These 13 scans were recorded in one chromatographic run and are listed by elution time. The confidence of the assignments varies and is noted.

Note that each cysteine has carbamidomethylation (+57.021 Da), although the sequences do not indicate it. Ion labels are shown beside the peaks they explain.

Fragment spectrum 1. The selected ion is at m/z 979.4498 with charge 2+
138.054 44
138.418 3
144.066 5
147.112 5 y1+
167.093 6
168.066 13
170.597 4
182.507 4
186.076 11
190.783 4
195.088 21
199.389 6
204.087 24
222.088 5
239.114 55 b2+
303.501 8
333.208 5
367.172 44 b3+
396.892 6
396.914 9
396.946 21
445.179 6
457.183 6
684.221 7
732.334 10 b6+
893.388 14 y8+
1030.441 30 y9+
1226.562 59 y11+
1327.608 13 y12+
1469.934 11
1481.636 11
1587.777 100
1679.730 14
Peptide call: THQYTTPVHGEQTDESK
Confidence in the match: high
Theoretical neutral mass: 1956.8813 Da
Precursor mass error: +1.9 ppm
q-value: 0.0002
Residues the ladder does not order: T1-H2, Y4-T5, P7-V8, G10-S16

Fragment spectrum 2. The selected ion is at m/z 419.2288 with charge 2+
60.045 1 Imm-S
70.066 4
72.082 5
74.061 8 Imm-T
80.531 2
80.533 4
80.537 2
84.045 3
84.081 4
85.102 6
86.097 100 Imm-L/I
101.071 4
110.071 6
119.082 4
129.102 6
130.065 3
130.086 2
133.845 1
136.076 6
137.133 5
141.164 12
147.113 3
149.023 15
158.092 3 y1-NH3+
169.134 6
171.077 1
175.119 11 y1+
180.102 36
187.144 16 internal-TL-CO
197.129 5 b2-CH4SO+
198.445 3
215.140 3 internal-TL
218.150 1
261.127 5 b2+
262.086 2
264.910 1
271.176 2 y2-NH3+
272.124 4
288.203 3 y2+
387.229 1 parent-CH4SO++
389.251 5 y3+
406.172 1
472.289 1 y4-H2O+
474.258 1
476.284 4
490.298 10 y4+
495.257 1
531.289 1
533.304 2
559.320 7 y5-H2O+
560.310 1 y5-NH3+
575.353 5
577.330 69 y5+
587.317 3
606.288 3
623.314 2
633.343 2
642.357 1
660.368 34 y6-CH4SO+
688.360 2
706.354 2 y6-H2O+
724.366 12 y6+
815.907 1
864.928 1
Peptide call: IM[+15.9949]STTLR
Confidence in the match: very high
Theoretical neutral mass: 836.4426 Da
Precursor mass error: +0.5 ppm
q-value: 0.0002
Residues the ladder does not order: none

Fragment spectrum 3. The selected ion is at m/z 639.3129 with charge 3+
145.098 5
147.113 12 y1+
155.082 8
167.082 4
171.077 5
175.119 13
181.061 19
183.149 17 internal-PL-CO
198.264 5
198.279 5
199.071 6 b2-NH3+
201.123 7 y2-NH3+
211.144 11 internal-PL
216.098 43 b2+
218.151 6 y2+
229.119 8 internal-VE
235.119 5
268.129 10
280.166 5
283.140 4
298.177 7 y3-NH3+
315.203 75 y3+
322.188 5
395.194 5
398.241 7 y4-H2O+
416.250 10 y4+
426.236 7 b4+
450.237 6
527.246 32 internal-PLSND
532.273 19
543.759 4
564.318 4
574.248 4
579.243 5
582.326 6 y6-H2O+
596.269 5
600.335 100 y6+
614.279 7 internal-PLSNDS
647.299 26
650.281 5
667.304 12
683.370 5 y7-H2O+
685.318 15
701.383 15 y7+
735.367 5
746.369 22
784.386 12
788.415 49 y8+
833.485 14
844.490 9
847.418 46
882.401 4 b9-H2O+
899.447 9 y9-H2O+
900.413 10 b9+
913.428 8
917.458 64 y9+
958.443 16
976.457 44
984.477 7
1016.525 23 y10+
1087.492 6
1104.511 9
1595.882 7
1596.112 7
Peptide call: SQPLSNDSAVESTPSTPAK
Confidence in the match: very high
Theoretical neutral mass: 1914.9171 Da
Precursor mass error: -0.1 ppm
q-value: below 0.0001
Residues the ladder does not order: S1-Q2, P3-L4, S5-A9, P14-S15
Probably mixed in: ATQETVDDLER/2 at m/z 638.81, with 175.119 is y1+ | 532.273 is y4+ | 647.299 is y5+ | 746.369 is y6+ | 847.418 is y7+ | 976.457 is y8+ | 1104.511 is y9+

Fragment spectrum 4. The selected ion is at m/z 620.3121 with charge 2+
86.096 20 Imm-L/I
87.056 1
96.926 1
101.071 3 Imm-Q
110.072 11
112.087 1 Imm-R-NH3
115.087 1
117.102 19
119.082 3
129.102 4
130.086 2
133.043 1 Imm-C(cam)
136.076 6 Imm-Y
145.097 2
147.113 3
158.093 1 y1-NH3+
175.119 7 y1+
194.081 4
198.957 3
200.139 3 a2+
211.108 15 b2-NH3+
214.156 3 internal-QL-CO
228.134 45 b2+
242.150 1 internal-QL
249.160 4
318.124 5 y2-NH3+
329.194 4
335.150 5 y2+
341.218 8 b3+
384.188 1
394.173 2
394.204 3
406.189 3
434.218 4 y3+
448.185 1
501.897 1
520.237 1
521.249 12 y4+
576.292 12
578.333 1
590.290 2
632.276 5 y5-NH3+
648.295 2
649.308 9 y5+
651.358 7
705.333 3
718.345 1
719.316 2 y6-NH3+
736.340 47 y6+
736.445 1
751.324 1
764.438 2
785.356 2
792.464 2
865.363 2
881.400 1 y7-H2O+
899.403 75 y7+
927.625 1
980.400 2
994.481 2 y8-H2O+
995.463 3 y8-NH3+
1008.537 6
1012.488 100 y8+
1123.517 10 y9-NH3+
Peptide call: VQLYSQSVCR
Confidence in the match: very high
Theoretical neutral mass: 1238.6078 Da
Precursor mass error: +1.5 ppm
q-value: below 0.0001
Residues the ladder does not order: V1-Q2
Probably mixed in: TARPPQLNDCEGLACR/3 at m/z 619.96, with 329.194 is b3+ | 406.189 is y3+ | 576.292 is y5+ | 651.358 is b6+ | 705.333 is y6+ | 764.438 is b7+ | 865.363 is y7+

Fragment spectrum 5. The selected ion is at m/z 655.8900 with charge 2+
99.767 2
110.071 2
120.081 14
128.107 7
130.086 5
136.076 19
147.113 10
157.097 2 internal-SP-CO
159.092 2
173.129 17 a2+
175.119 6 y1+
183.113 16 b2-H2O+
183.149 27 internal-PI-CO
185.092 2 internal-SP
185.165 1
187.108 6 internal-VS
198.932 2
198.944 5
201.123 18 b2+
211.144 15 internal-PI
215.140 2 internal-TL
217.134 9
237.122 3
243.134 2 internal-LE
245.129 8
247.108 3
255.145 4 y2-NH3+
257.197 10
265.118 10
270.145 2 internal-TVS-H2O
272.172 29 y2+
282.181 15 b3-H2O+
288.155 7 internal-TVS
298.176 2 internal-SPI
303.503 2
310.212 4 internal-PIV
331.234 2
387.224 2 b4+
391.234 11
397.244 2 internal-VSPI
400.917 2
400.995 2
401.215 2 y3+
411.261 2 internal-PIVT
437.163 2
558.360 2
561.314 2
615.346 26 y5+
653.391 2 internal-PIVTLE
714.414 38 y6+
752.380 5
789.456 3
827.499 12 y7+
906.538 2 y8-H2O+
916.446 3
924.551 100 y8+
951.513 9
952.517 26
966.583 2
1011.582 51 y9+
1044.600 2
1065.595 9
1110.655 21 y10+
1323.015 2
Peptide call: VTVSPIVTLEPR
Confidence in the match: very high
Theoretical neutral mass: 1309.7606 Da
Precursor mass error: +3.7 ppm
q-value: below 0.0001
Residues the ladder does not order: V1-T2, T8-L9

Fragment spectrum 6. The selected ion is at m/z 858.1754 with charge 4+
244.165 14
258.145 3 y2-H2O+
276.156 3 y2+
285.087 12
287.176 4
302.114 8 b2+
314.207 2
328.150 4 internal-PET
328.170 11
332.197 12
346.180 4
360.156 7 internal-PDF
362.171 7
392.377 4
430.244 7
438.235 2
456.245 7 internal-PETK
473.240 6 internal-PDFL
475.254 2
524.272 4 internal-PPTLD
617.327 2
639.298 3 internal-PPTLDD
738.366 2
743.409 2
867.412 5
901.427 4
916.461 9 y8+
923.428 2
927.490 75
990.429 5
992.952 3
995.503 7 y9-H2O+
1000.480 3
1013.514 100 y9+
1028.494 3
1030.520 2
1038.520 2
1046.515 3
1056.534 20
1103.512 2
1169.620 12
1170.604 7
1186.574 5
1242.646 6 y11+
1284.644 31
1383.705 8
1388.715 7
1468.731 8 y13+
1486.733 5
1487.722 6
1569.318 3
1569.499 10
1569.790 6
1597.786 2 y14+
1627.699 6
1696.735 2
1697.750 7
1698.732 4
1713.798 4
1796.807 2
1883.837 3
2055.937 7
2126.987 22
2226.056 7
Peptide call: WDSSPDFLINLEKDTAEPETKPPTLDDVEK
Confidence in the match: low
Probably mixed in: AIFVDLEPNVVDEVR/2 at m/z 857.96, with 332.197 is b3+ | 617.327 is y5+ | 927.490 is y8+ | 1056.534 is y9+ | 1169.620 is y10+ | 1284.644 is y11+ | 1383.705 is y12+

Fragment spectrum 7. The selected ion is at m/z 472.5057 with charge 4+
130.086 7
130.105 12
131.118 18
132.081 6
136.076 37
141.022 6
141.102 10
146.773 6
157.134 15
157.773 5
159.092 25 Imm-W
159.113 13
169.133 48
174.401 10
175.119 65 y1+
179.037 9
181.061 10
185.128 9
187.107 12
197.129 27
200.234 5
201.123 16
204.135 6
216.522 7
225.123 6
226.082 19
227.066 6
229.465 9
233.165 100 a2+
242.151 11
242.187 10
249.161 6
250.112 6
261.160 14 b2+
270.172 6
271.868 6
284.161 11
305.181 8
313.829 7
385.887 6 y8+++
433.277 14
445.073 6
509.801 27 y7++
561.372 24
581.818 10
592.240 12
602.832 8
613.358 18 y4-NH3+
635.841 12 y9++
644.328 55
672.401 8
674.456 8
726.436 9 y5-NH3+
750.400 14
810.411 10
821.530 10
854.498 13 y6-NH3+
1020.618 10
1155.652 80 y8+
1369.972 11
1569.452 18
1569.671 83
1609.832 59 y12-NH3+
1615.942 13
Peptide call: FLQDLDHFQIWLRR
Confidence in the match: high
Theoretical neutral mass: 1885.9951 Da
Precursor mass error: -0.8 ppm
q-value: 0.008
Residues the ladder does not order: F1-L2, Q3-L5, F8-R13

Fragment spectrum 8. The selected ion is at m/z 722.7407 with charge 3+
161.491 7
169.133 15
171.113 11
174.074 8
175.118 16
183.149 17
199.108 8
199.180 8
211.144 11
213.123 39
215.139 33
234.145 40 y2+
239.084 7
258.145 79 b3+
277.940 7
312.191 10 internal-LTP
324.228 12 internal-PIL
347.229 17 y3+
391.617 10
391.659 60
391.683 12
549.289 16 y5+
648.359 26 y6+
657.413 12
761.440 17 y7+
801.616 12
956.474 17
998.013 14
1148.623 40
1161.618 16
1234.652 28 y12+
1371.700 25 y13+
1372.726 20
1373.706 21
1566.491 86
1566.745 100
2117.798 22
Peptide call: SGLLTPILHSADSLIVSDISK
Confidence in the match: high
Theoretical neutral mass: 2165.1943 Da
Precursor mass error: +2.7 ppm
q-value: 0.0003
Residues the ladder does not order: S1-L3, L4-L8, S10-L14, S17-D18, S20-K21

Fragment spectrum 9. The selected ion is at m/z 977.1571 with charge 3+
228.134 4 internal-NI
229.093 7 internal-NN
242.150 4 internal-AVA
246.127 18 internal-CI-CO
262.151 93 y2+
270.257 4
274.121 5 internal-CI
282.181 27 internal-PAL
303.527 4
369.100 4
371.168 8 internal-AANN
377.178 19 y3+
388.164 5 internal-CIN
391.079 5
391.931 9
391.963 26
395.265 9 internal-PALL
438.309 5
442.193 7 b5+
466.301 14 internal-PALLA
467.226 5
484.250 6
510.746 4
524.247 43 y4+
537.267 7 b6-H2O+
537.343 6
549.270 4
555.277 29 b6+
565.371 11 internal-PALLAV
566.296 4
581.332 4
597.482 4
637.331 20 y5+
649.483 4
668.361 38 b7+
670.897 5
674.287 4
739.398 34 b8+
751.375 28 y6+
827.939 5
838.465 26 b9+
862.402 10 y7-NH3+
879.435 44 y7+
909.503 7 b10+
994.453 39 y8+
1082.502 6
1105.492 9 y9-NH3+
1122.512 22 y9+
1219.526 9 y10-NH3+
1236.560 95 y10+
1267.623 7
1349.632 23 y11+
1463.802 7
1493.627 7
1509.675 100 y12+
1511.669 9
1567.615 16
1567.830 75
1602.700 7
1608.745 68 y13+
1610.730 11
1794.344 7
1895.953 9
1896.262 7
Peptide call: ASDPALLAVAANNIVCINQDQNIFDSR
Confidence in the match: very high
Theoretical neutral mass: 2928.4400 Da
Precursor mass error: +3.2 ppm
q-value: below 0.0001
Residues the ladder does not order: A1-A5, A11-I14, S26-R27

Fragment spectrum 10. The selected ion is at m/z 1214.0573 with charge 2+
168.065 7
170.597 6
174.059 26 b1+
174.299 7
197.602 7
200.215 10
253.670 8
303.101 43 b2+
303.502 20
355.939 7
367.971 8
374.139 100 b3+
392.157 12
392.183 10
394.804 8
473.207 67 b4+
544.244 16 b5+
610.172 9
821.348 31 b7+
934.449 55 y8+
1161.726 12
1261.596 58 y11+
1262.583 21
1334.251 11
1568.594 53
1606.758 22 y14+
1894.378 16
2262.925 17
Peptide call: [+42.0106]-MEAVANYPFTPTEPDELGFEK
Confidence in the match: high
Theoretical neutral mass: 2426.0988 Da
Precursor mass error: +0.5 ppm
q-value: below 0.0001
Residues the ladder does not order: N6-Y7, P8-T10, P11-E13, P14-K21

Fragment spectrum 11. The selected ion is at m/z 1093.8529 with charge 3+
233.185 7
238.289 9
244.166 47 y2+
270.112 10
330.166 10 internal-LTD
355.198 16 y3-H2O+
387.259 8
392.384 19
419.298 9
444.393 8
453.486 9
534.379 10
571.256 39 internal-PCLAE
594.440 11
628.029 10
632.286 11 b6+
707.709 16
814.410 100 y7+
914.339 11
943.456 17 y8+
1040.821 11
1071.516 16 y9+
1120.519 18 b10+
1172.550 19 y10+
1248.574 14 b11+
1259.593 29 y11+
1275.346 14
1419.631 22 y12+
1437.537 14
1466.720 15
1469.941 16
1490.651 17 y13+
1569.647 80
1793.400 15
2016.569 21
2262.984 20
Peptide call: TSQTDVLM[+15.9949]DIQVLTDIACSTQEPCLAEPK
Confidence in the match: high
Theoretical neutral mass: 3278.5356 Da
Precursor mass error: +0.4 ppm
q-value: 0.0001
Residues the ladder does not order: T1-V6, L7-I10, V12-I16, P23-E27, P28-K29

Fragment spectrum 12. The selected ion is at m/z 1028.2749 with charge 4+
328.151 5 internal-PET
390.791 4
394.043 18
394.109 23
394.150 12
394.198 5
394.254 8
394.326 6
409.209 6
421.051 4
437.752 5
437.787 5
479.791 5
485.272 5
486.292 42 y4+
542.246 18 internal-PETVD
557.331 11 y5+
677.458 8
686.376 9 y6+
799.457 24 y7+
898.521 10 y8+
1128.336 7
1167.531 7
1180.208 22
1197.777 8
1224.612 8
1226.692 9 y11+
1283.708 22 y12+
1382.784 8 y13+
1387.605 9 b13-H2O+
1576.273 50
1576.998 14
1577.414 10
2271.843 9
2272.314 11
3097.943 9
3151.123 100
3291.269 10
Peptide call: SSSFAEFSQSYAIPETVDPLSVSAQVVGNTLVLEAPLEK
Confidence in the match: low

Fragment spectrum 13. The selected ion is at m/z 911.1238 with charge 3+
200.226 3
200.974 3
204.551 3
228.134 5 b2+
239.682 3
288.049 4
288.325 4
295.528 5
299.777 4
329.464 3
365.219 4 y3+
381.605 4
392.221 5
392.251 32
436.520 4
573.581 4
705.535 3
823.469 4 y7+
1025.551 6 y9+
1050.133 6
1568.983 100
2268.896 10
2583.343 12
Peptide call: LNVDELESAAETYSIAAMPTFIAFK
Confidence in the match: low

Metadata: This one is from Schistosoma mansoni. Sample details: material: esophageal fragment; time: adult, 45 days after mouse infection. Peptides were produced with trypsin as the protease.